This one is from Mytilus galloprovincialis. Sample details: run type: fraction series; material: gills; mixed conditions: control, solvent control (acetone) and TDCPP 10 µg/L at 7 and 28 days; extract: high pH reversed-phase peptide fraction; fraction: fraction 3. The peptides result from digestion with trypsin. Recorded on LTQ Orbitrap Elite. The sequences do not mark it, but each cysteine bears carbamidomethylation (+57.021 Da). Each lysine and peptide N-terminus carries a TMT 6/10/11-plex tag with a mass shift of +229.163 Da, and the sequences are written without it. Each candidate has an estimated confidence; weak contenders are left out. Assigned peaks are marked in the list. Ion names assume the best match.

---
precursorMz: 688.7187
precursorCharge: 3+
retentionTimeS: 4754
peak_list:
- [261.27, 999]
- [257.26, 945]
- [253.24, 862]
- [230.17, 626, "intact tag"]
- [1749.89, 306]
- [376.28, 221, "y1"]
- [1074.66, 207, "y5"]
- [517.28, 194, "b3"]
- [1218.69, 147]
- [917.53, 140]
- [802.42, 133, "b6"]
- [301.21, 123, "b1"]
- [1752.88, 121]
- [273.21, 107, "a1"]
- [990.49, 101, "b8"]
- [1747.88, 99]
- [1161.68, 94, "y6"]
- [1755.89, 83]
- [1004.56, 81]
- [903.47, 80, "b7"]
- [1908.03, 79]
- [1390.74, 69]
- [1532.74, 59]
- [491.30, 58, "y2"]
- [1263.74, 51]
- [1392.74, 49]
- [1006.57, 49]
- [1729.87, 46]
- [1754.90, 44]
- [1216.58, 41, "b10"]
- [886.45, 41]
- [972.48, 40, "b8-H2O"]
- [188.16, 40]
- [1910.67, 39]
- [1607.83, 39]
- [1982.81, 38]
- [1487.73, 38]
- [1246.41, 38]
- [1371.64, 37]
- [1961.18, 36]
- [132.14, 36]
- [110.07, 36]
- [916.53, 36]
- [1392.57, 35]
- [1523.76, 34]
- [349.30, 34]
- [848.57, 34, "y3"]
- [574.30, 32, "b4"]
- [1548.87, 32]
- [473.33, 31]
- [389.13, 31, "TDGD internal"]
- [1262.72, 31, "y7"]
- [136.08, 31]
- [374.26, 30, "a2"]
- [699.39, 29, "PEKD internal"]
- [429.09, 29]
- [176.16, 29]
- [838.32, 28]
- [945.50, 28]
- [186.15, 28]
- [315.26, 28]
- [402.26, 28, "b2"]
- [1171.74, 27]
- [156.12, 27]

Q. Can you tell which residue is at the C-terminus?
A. It is lysine (K).

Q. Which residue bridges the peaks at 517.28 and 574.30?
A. Observed 57.02, residue mass 57.02, matched to glycine (G).

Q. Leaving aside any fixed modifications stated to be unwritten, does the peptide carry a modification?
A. No, there is none to report.

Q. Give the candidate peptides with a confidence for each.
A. ATDGDLTSPEKDK
P(correct): 99%

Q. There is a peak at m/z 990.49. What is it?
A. The ion observed at m/z 990.49 is b8. It represents the first 8 residues (ATDGDLTS), charge 1+.

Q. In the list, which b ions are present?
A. b1, b2, b3, b4, b6, b7, b8 and b10.

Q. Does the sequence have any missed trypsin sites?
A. 1 skipped, after K11.

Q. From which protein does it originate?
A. Protocadherin Fat 4 (MGAL_10B040811, A0A8B6CNR6), residues 2297 to 2309.